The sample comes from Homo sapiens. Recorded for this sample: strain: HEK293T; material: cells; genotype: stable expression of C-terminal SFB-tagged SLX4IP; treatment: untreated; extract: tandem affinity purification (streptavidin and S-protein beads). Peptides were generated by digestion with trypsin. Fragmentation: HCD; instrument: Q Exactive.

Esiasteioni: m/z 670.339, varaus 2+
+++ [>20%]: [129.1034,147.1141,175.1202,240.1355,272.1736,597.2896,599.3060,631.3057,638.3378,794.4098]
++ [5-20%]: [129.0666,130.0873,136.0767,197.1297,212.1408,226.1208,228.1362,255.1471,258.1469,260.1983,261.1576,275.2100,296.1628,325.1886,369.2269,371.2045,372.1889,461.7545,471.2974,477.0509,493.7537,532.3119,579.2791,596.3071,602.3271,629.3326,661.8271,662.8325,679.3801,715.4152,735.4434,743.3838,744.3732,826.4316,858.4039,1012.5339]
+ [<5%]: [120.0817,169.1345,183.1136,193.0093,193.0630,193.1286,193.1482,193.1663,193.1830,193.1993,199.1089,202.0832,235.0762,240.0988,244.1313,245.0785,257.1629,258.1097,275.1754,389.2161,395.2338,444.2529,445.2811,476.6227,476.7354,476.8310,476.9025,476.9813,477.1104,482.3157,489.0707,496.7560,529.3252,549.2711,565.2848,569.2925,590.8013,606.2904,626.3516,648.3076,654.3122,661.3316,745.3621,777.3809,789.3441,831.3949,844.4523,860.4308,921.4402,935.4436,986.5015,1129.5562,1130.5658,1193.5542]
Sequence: [Gln->pyro-Glu]-QLEKDFSSM[Oxidation]KK [99%]
Modified residues: cyclisation to pyroglutamate on the N-terminus and oxidation on M9; Monoisotopic mass: 1338.6490 Da; Bond coverage: 7 of 10; Source protein: Large ribosomal subunit protein uL3 (RPL3, P39023); Measured neutral mass: 1338.663 Da
Ions assigned:
120.0817,imm(F)
129.1034,y1-H2O
130.0873,y1-NH3
147.1141,y1
197.1297,a2
275.2100,y2
372.1889,y6^2
445.2811,y4-CH4SO
461.7545,y8-CH4SO^2
493.7537,y8^2
532.3119,y5-CH4SO
549.2711,y9-H2O^2
569.2925,a5
579.2791,b5-H2O
596.3071,y5
597.2896,b5
638.3378,precursor-CH4SO^2
661.3316,precursor-H2O^2
661.8271,precursor-NH3^2
679.3801,y6-CH4SO
743.3838,y6
794.4098,y7-CH4SO
831.3949,b7
858.4039,y7
986.5015,y8
1129.5562,b10-CH4SO
1130.5658,b10-CH4SO M+1
1193.5542,b10